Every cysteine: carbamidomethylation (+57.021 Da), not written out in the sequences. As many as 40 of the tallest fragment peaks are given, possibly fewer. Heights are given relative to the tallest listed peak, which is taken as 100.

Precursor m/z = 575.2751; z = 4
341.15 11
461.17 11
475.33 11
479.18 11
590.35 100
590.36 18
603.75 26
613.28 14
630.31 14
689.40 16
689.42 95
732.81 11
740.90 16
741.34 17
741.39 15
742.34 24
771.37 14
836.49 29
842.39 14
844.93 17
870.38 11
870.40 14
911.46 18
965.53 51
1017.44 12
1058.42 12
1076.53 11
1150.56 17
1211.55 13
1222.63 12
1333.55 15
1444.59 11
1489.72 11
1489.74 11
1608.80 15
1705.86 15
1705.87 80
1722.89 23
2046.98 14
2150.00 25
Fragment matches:
mz,ion
590.35,y5
689.42,y6
965.53,y8
836.49,y7
741.34,internal PEKEEQ
844.93,y14-NH3^2
1705.86,y14
1333.55,b11
1608.80,y13
613.28,internal PEKEE
1222.63,y10
341.15,internal NPE
1444.59,b12-H2O
475.33,y4
479.18,b4
461.17,b4-H2O
Peptide candidates: {"FDDTNPEKEEQEFVDSIKK": "99%"}
Modified residues: none
Matched intensity: 50%
Measured neutral mass: 2297.071 Da
Order taken from the database: F1-T4, E7-E9, E10-Q11, S16-K19

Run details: Taxonomy: Chryseobacterium nematophagum. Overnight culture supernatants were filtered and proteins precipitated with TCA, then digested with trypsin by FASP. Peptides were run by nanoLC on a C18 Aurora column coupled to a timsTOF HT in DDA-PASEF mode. The sample: material: culture supernatant (secreted proteins); time: overnight culture; extract: TCA precipitation. The proteins were cleaved with trypsin. The measurements were made on timsTOF HT.